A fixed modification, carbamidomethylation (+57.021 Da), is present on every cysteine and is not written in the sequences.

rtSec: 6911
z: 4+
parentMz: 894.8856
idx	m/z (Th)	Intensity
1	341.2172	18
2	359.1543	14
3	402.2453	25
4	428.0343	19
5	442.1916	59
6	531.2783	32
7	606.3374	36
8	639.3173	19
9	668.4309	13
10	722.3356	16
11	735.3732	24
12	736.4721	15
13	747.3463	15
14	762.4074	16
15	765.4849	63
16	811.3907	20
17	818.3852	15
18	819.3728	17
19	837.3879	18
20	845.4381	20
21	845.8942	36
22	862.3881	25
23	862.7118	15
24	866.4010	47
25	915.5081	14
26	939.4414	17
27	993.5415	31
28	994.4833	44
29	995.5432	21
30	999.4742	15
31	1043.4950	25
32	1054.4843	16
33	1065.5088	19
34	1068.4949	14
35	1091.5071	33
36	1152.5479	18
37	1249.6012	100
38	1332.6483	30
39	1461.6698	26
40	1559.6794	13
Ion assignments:
1249.6012: y(11)
994.4833: y(8)
606.3374: y(5)
845.8942: b(16)-H3PO4(2+)
1332.6483: y(12)-H3PO4
1461.6698: y(13)-H3PO4
402.2453: y(3)
735.3732: y(6)
1065.5088: y(9)
1152.5479: y(10)
359.1543: internal-TQE
1559.6794: y(13)
Candidates: {"AKT(ph)ALPAQS(ph)AAT(ph)LPARTQET(ph)PSAQMEGFLNR": "very low, 30%", "AKTALPAQS(ph)AAT(ph)LPART(ph)QET(ph)PSAQMEGFLNR": "very low, 20%", "AKT(ph)ALPAQS(ph)AATLPART(ph)QET(ph)PSAQMEGFLNR": "very low, 10%", "AKT(ph)ALPAQSAAT(ph)LPART(ph)QET(ph)PSAQMEGFLNR": "very low, 10%", "none of these": "very low, 30%"}
Localization is not certain.
Observed mass: 3575.513 Da

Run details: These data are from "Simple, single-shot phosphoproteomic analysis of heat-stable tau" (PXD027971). Species listed for the study: Macaca mulatta and Rattus norvegicus. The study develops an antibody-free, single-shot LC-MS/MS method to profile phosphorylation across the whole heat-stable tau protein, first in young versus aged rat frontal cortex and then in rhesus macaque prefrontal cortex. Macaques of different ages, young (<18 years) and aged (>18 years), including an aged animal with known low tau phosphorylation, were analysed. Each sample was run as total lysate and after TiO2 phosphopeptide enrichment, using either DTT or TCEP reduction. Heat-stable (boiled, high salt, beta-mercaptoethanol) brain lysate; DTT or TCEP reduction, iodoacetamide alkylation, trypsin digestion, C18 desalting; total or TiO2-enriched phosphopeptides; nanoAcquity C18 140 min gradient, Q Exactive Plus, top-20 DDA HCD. Sample details: material: dorsolateral prefrontal cortex; time: 15.5 years of age; age group: young; extract: heat-stable fraction, TiO2 phosphopeptide enrichment. The proteins underwent trypsin digestion.